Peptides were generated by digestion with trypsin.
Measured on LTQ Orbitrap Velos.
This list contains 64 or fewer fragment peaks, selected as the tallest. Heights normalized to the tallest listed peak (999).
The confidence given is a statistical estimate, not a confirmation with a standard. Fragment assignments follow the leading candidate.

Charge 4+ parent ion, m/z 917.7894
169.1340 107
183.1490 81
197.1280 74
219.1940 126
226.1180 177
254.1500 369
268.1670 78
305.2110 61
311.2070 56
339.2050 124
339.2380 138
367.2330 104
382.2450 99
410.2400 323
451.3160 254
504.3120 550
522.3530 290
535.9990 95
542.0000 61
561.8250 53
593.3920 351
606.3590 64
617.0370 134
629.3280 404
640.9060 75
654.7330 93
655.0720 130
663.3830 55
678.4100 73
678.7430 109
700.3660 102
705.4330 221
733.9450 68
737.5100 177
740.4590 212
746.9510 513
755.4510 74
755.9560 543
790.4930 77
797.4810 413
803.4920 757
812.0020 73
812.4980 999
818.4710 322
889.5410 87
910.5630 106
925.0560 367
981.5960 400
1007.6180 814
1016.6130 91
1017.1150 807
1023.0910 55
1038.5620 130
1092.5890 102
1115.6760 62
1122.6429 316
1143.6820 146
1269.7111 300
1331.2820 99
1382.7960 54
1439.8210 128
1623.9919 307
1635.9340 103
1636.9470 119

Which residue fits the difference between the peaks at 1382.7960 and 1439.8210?
The gap is 57.0250, which matches glycine (G), residue mass 57.0215.

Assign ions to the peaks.
169.1340	int. PV-CO
197.1280	int. PV
226.1180	int. PGA
254.1500	int. PVG
268.1670	int. IPG
305.2110	cleaved tag
367.2330	int. PVGI
410.2400	int. PGALA
451.3160	y1
504.3120	y7²⁺
522.3530	y2
561.8250	y8²⁺
593.3920	y3
629.3280	int. PVGIFD
640.9060	b6²⁺
705.4330	b7²⁺
737.5100	b1
740.4590	y4
746.9510	b8-H2O²⁺
755.9560	b8²⁺
797.4810	y5
803.4920	b9-H2O²⁺
812.4980	b9²⁺
818.4710	y13²⁺
889.5410	b11²⁺
910.5630	y6
925.0560	b12²⁺
981.5960	b13²⁺
1007.6180	y7
1017.1150	b14²⁺
1023.0910	y18²⁺
1122.6429	y8
1143.6820	b17²⁺
1269.7111	y9
1331.2820	b20²⁺
1382.7960	y10
1439.8210	y11
1623.9919	b9
1635.9340	y13
1636.9470	y13 M+1

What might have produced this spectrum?
(+304.21)-K(+304.21)PVFSIETIPGALAPVGIFDPLGFAAK(+304.21) - 0.99

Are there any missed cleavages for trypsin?
Zero missed sites.

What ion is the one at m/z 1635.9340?
The peak at m/z 1635.9340 is assigned to y13, which represents the last 13 residues (PVGIFDPLGFAAK), charge 1+.

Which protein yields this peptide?
Protein fucoxanthin chlorophyll a/c protein (Lhcx3, B7FVF9), residues 30 to 56.